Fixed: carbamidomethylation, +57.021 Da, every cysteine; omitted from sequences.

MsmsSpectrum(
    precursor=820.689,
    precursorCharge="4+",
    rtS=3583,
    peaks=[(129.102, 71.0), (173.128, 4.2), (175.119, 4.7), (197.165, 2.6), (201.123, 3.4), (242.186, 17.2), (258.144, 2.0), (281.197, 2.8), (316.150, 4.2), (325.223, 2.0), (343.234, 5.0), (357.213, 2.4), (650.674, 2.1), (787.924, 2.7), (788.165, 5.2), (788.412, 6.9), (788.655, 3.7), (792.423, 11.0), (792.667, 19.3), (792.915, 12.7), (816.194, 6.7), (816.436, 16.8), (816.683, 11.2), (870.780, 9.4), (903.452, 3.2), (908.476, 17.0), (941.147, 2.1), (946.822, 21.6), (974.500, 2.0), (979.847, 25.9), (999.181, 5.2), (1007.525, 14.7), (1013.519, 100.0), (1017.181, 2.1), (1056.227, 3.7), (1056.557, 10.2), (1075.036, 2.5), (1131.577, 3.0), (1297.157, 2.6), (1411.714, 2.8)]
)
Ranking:
1. IKTVDISMILSEAIRRIHNGESMSYLFR 90%
Modified residues: none
Formula: C144H239N41O42S2
Share of listed intensity explained: 71%
Bonds covered: 8 of 27
From protein: Phosphoribosyl pyrophosphate synthase-associated protein 2 (PRPSAP2, O60256)
Residues: 336-363
Taxon: Homo sapiens
Measured neutral mass: 3278.727 Da
Residues whose order the peaks leave open: S7-E12, A13-F27
Peak identities:
1013.519 → y26^3+
979.847 → y25^3+
946.822 → y24^3+
792.667 → y27^4+ iso1
242.186 → b2
908.476 → y23^3+
816.436 → p-NH3^4+
792.915 → y27^4+ iso2
816.683 → p-NH3^4+ iso1
792.423 → y27^4+
1056.557 → y27^3+ iso1
870.780 → y22^3+
816.194 → p-H2O^4+
343.234 → b3
175.119 → y1
316.150 → internal TVD
173.128 → internal TV-CO
1056.227 → y27^3+
201.123 → internal TV
1131.577 → y19-NH3^2+
1297.157 → y22-NH3^2+
1075.036 → y18-NH3^2+
650.674 → y16^3+
325.223 → b3-H2O

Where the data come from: Taxon: Homo sapiens. The proteins underwent trypsin digestion. Fragmentation method: HCD.